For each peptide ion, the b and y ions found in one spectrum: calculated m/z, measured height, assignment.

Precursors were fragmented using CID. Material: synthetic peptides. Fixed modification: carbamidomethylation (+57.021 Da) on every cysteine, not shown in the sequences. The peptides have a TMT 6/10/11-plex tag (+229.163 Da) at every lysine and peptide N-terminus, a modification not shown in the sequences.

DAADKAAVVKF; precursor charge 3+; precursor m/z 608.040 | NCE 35
mass_to_charge 345.197 abundance 406 label b1
mass_to_charge 416.234 abundance 234 label b2
mass_to_charge 480.282 abundance 437 label b5++
mass_to_charge 487.271 abundance 172 label b3
mass_to_charge 515.800 abundance 718 label b6++
mass_to_charge 523.344 abundance 531 label y2
mass_to_charge 551.319 abundance 952 label b7++
mass_to_charge 600.853 abundance 687 label b8++
mass_to_charge 610.910 abundance 203 label y7++
mass_to_charge 622.413 abundance 593 label y3
mass_to_charge 650.387 abundance 655 label b9++
mass_to_charge 668.424 abundance 140 label y8++
mass_to_charge 703.942 abundance 281 label y9++
mass_to_charge 721.481 abundance 406 label y4
mass_to_charge 739.461 abundance 999 label y10++
mass_to_charge 792.518 abundance 421 label y5
mass_to_charge 829.016 abundance 16 label b10++
mass_to_charge 863.555 abundance 219 label y6
mass_to_charge 959.556 abundance 16 label b5
mass_to_charge 1030.593 abundance 16 label b6
mass_to_charge 1101.630 abundance 62 label b7
mass_to_charge 1200.699 abundance 62 label b8
mass_to_charge 1299.767 abundance 78 label b9

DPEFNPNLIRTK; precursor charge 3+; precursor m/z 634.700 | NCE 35
mass_to_charge 345.197 abundance 270 label b1
mass_to_charge 376.276 abundance 50 label y1
mass_to_charge 430.300 abundance 10 label y5++
mass_to_charge 477.323 abundance 70 label y2
mass_to_charge 535.848 abundance 100 label y7++
mass_to_charge 571.292 abundance 70 label b3
mass_to_charge 592.869 abundance 20 label y8++
mass_to_charge 666.404 abundance 100 label y9++
mass_to_charge 713.388 abundance 30 label b10++
mass_to_charge 718.361 abundance 30 label b4
mass_to_charge 730.925 abundance 30 label y10++
mass_to_charge 763.912 abundance 20 label b11++
mass_to_charge 779.451 abundance 999 label y11++
mass_to_charge 832.404 abundance 90 label b5
mass_to_charge 1043.500 abundance 10 label b7
mass_to_charge 1070.688 abundance 10 label y7

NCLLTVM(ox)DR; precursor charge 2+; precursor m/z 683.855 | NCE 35
mass_to_charge 617.328 abundance 500 label b3
mass_to_charge 730.412 abundance 500 label b4
mass_to_charge 831.460 abundance 500 label b5
mass_to_charge 1192.590 abundance 999 label b8

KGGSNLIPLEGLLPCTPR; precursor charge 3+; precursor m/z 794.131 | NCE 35
mass_to_charge 272.172 abundance 10 label y2
mass_to_charge 394.755 abundance 20 label b4++
mass_to_charge 451.777 abundance 370 label b5++
mass_to_charge 508.319 abundance 939 label b6++
mass_to_charge 533.250 abundance 10 label y4
mass_to_charge 564.861 abundance 999 label b7++
mass_to_charge 578.313 abundance 10 label y10++
mass_to_charge 587.428 abundance 20 label b1
mass_to_charge 613.387 abundance 50 label b8++
mass_to_charge 626.840 abundance 120 label y11++
mass_to_charge 630.303 abundance 460 label y5
mass_to_charge 669.929 abundance 110 label b9++
mass_to_charge 683.382 abundance 30 label y12++
mass_to_charge 701.471 abundance 20 label b3
mass_to_charge 734.450 abundance 210 label b10++
mass_to_charge 743.387 abundance 150 label y6
mass_to_charge 762.961 abundance 100 label b11++
mass_to_charge 819.503 abundance 250 label b12++
mass_to_charge 856.471 abundance 50 label y7
mass_to_charge 876.045 abundance 330 label b13++
mass_to_charge 902.546 abundance 30 label b5
mass_to_charge 913.492 abundance 230 label y8
mass_to_charge 1015.630 abundance 90 label b6
mass_to_charge 1042.535 abundance 130 label y9
mass_to_charge 1055.111 abundance 10 label b16++
mass_to_charge 1103.637 abundance 20 label b17++
mass_to_charge 1128.714 abundance 420 label b7
mass_to_charge 1155.619 abundance 30 label y10
mass_to_charge 1252.672 abundance 749 label y11
mass_to_charge 1365.756 abundance 20 label y12

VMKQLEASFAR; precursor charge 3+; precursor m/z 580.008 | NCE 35
mass_to_charge 175.119 abundance 102 label y1
mass_to_charge 329.239 abundance 179 label b1
mass_to_charge 393.224 abundance 26 label y3
mass_to_charge 409.272 abundance 179 label b3++
mass_to_charge 460.279 abundance 154 label b2
mass_to_charge 473.301 abundance 615 label b4++
mass_to_charge 480.257 abundance 77 label y4
mass_to_charge 529.843 abundance 384 label b5++
mass_to_charge 551.294 abundance 538 label y5
mass_to_charge 594.365 abundance 666 label b6++
mass_to_charge 629.883 abundance 512 label b7++
mass_to_charge 639.872 abundance 230 label y9++
mass_to_charge 673.399 abundance 948 label b8++
mass_to_charge 680.336 abundance 230 label y6
mass_to_charge 705.392 abundance 871 label y10++
mass_to_charge 746.934 abundance 435 label b9++
mass_to_charge 782.452 abundance 948 label b10++
mass_to_charge 793.420 abundance 999 label y7
mass_to_charge 921.479 abundance 102 label y8

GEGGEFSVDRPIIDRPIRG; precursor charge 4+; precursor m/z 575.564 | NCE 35
mass_to_charge 232.140 abundance 10 label y2
mass_to_charge 299.693 abundance 490 label y5++
mass_to_charge 398.247 abundance 689 label y10+++
mass_to_charge 416.234 abundance 20 label b2
mass_to_charge 436.590 abundance 50 label y11+++
mass_to_charge 442.277 abundance 30 label y4
mass_to_charge 470.290 abundance 60 label y8++
mass_to_charge 473.256 abundance 30 label b3
mass_to_charge 498.623 abundance 120 label y13+++
mass_to_charge 518.817 abundance 60 label y9++
mass_to_charge 530.277 abundance 60 label b4
mass_to_charge 547.646 abundance 280 label y14+++
mass_to_charge 596.867 abundance 619 label y10++
mass_to_charge 598.378 abundance 110 label y5
mass_to_charge 628.674 abundance 20 label y17+++
mass_to_charge 632.312 abundance 20 label b10++
mass_to_charge 654.381 abundance 210 label y11++
mass_to_charge 659.320 abundance 310 label b5
mass_to_charge 703.915 abundance 100 label y12++
mass_to_charge 737.380 abundance 10 label b12++
mass_to_charge 747.431 abundance 260 label y13++
mass_to_charge 793.922 abundance 10 label b13++
mass_to_charge 806.388 abundance 100 label b6
mass_to_charge 820.965 abundance 60 label y14++
mass_to_charge 851.436 abundance 999 label b14++
mass_to_charge 893.420 abundance 50 label b7
mass_to_charge 992.489 abundance 10 label b8
mass_to_charge 1107.516 abundance 110 label b9

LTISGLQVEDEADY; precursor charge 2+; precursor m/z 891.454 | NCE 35
mass_to_charge 297.108 abundance 30 label y2
mass_to_charge 343.254 abundance 172 label b1
mass_to_charge 368.145 abundance 71 label y3
mass_to_charge 444.302 abundance 141 label b2
mass_to_charge 497.188 abundance 20 label y4
mass_to_charge 557.386 abundance 736 label b3
mass_to_charge 612.215 abundance 212 label y5
mass_to_charge 644.418 abundance 252 label b4
mass_to_charge 701.440 abundance 71 label b5
mass_to_charge 741.257 abundance 424 label y6
mass_to_charge 814.524 abundance 615 label b6
mass_to_charge 840.326 abundance 343 label y7
mass_to_charge 942.582 abundance 706 label b7
mass_to_charge 968.384 abundance 293 label y8
mass_to_charge 1041.651 abundance 999 label b8
mass_to_charge 1081.468 abundance 30 label y9
mass_to_charge 1138.490 abundance 91 label y10
mass_to_charge 1170.693 abundance 736 label b9
mass_to_charge 1225.522 abundance 393 label y11
mass_to_charge 1285.720 abundance 101 label b10
mass_to_charge 1338.606 abundance 40 label y12
mass_to_charge 1414.763 abundance 212 label b11
mass_to_charge 1439.654 abundance 212 label y13
mass_to_charge 1485.800 abundance 61 label b12
mass_to_charge 1600.827 abundance 30 label b13

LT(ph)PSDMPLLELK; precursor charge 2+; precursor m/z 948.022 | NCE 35
mass_to_charge 343.254 abundance 40 label b1
mass_to_charge 376.276 abundance 60 label y1
mass_to_charge 489.360 abundance 70 label y2
mass_to_charge 524.268 abundance 130 label b2
mass_to_charge 618.402 abundance 50 label y3
mass_to_charge 731.486 abundance 30 label y4
mass_to_charge 823.380 abundance 170 label b5
mass_to_charge 844.570 abundance 30 label y5
mass_to_charge 941.623 abundance 20 label y6
mass_to_charge 954.421 abundance 20 label b6
mass_to_charge 1072.664 abundance 370 label y7
mass_to_charge 1164.557 abundance 10 label b8
mass_to_charge 1187.691 abundance 50 label y8
mass_to_charge 1277.641 abundance 10 label b9
mass_to_charge 1371.776 abundance 999 label y10
mass_to_charge 1406.684 abundance 20 label b10
mass_to_charge 1519.768 abundance 10 label b11

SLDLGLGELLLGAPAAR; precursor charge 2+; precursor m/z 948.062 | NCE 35
mass_to_charge 317.193 abundance 90 label y3
mass_to_charge 414.246 abundance 120 label y4
mass_to_charge 430.286 abundance 80 label b2
mass_to_charge 485.283 abundance 40 label y5
mass_to_charge 542.305 abundance 160 label y6
mass_to_charge 545.313 abundance 999 label b3
mass_to_charge 655.389 abundance 150 label y7
mass_to_charge 658.397 abundance 160 label b4
mass_to_charge 715.419 abundance 290 label b5
mass_to_charge 768.473 abundance 120 label y8
mass_to_charge 828.503 abundance 230 label b6
mass_to_charge 881.557 abundance 280 label y9
mass_to_charge 885.524 abundance 100 label b7
mass_to_charge 1010.599 abundance 80 label y10
mass_to_charge 1014.567 abundance 320 label b8
mass_to_charge 1067.621 abundance 440 label y11
mass_to_charge 1127.651 abundance 210 label b9
mass_to_charge 1180.705 abundance 130 label y12
mass_to_charge 1237.726 abundance 460 label y13
mass_to_charge 1240.735 abundance 230 label b10
mass_to_charge 1350.810 abundance 889 label y14
mass_to_charge 1353.819 abundance 160 label b11
mass_to_charge 1410.841 abundance 100 label b12
mass_to_charge 1465.837 abundance 170 label y15
mass_to_charge 1481.878 abundance 150 label b13
mass_to_charge 1578.921 abundance 80 label y16
mass_to_charge 1649.968 abundance 10 label b15
mass_to_charge 1721.005 abundance 40 label b16

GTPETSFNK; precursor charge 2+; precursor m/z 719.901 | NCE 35
mass_to_charge 287.192 abundance 140 label b1
mass_to_charge 376.276 abundance 150 label y1
mass_to_charge 388.239 abundance 430 label b2
mass_to_charge 490.319 abundance 160 label y2
mass_to_charge 526.285 abundance 30 label y7++
mass_to_charge 576.809 abundance 30 label y8++
mass_to_charge 614.335 abundance 310 label b4
mass_to_charge 637.387 abundance 150 label y3
mass_to_charge 724.419 abundance 160 label y4
mass_to_charge 802.414 abundance 80 label b6
mass_to_charge 825.467 abundance 370 label y5
mass_to_charge 949.483 abundance 80 label b7
mass_to_charge 954.509 abundance 40 label y6
mass_to_charge 1051.562 abundance 999 label y7
mass_to_charge 1063.526 abundance 140 label b8
mass_to_charge 1152.610 abundance 80 label y8

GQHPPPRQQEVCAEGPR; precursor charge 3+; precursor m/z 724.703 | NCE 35
mass_to_charge 272.172 abundance 20 label y2
mass_to_charge 276.658 abundance 20 label b3++
mass_to_charge 287.192 abundance 100 label b1
mass_to_charge 325.185 abundance 20 label b4++
mass_to_charge 329.193 abundance 440 label y3
mass_to_charge 373.711 abundance 20 label b5++
mass_to_charge 415.250 abundance 350 label b2
mass_to_charge 458.236 abundance 20 label y4
mass_to_charge 500.288 abundance 100 label b7++
mass_to_charge 523.240 abundance 30 label y9++
mass_to_charge 529.273 abundance 30 label y5
mass_to_charge 552.309 abundance 999 label b3
mass_to_charge 564.317 abundance 30 label b8++
mass_to_charge 587.269 abundance 20 label y10++
mass_to_charge 628.346 abundance 50 label b9++
mass_to_charge 649.362 abundance 60 label b4
mass_to_charge 665.320 abundance 20 label y11++
mass_to_charge 689.304 abundance 100 label y6
mass_to_charge 692.868 abundance 420 label b10++
mass_to_charge 713.846 abundance 60 label y12++
mass_to_charge 742.402 abundance 100 label b11++
mass_to_charge 762.373 abundance 230 label y13++
mass_to_charge 788.372 abundance 180 label y7
mass_to_charge 810.899 abundance 899 label y14++
mass_to_charge 822.417 abundance 40 label b12++
mass_to_charge 843.467 abundance 50 label b6
mass_to_charge 857.936 abundance 200 label b13++
mass_to_charge 879.429 abundance 390 label y15++
mass_to_charge 917.415 abundance 50 label y8
mass_to_charge 922.457 abundance 739 label b14++
mass_to_charge 943.458 abundance 70 label y16++
mass_to_charge 950.968 abundance 220 label b15++
mass_to_charge 999.569 abundance 180 label b7
mass_to_charge 1045.473 abundance 50 label y9
mass_to_charge 1173.532 abundance 90 label y10

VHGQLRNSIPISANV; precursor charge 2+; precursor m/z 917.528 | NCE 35
mass_to_charge 329.239 abundance 120 label b1
mass_to_charge 390.198 abundance 10 label y4
mass_to_charge 466.298 abundance 130 label b2
mass_to_charge 503.282 abundance 10 label y5
mass_to_charge 523.319 abundance 30 label b3
mass_to_charge 561.323 abundance 70 label b8++
mass_to_charge 592.343 abundance 10 label y11++
mass_to_charge 600.335 abundance 440 label y6
mass_to_charge 617.865 abundance 140 label b9++
mass_to_charge 651.378 abundance 60 label b4
mass_to_charge 666.391 abundance 210 label b10++
mass_to_charge 713.419 abundance 50 label y7
mass_to_charge 722.933 abundance 430 label b11++
mass_to_charge 753.413 abundance 40 label y14++
mass_to_charge 764.462 abundance 40 label b5
mass_to_charge 766.449 abundance 240 label b12++
mass_to_charge 800.451 abundance 50 label y8
mass_to_charge 801.968 abundance 370 label b13++
mass_to_charge 858.989 abundance 999 label b14++
mass_to_charge 920.563 abundance 10 label b6
mass_to_charge 1034.606 abundance 50 label b7
mass_to_charge 1070.595 abundance 50 label y10
mass_to_charge 1121.638 abundance 40 label b8
mass_to_charge 1183.679 abundance 50 label y11
mass_to_charge 1234.722 abundance 829 label b9
mass_to_charge 1311.738 abundance 30 label y12
mass_to_charge 1368.759 abundance 120 label y13
mass_to_charge 1444.859 abundance 30 label b11
mass_to_charge 1505.818 abundance 130 label y14

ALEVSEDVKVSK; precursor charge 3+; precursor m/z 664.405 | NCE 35
mass_to_charge 301.207 abundance 50 label b1
mass_to_charge 376.276 abundance 40 label y1
mass_to_charge 414.291 abundance 50 label b2
mass_to_charge 460.321 abundance 90 label y4++
mass_to_charge 463.308 abundance 110 label y2
mass_to_charge 509.855 abundance 999 label y5++
mass_to_charge 543.334 abundance 100 label b3
mass_to_charge 562.376 abundance 80 label y3
mass_to_charge 567.368 abundance 110 label y6++
mass_to_charge 631.890 abundance 40 label y7++
mass_to_charge 642.402 abundance 100 label b4
mass_to_charge 675.406 abundance 70 label y8++
mass_to_charge 715.419 abundance 150 label b9++
mass_to_charge 724.940 abundance 150 label y9++
mass_to_charge 729.434 abundance 20 label b5
mass_to_charge 764.953 abundance 120 label b10++
mass_to_charge 789.461 abundance 80 label y10++
mass_to_charge 808.469 abundance 40 label b11++
mass_to_charge 846.003 abundance 150 label y11++
mass_to_charge 858.477 abundance 40 label b6
mass_to_charge 919.634 abundance 160 label y4
mass_to_charge 973.504 abundance 370 label b7
mass_to_charge 1072.572 abundance 20 label b8

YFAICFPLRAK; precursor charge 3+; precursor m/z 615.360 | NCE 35
mass_to_charge 188.642 abundance 20 label y1++
mass_to_charge 302.211 abundance 10 label y3++
mass_to_charge 376.276 abundance 170 label y1
mass_to_charge 393.234 abundance 220 label b1
mass_to_charge 407.279 abundance 130 label y5++
mass_to_charge 447.313 abundance 300 label y2
mass_to_charge 480.813 abundance 140 label y6++
mass_to_charge 540.302 abundance 280 label b2
mass_to_charge 560.829 abundance 130 label y7++
mass_to_charge 611.339 abundance 20 label b3
mass_to_charge 652.889 abundance 340 label y9++
mass_to_charge 699.384 abundance 350 label b9++
mass_to_charge 716.498 abundance 80 label y4
mass_to_charge 724.423 abundance 260 label b4
mass_to_charge 726.423 abundance 999 label y10++
mass_to_charge 734.902 abundance 80 label b10++
mass_to_charge 813.551 abundance 90 label y5
mass_to_charge 884.454 abundance 200 label b5
mass_to_charge 960.619 abundance 40 label y6
mass_to_charge 1031.522 abundance 200 label b6
mass_to_charge 1120.650 abundance 70 label y7
mass_to_charge 1233.734 abundance 20 label y8
mass_to_charge 1241.659 abundance 10 label b8
mass_to_charge 1304.771 abundance 10 label y9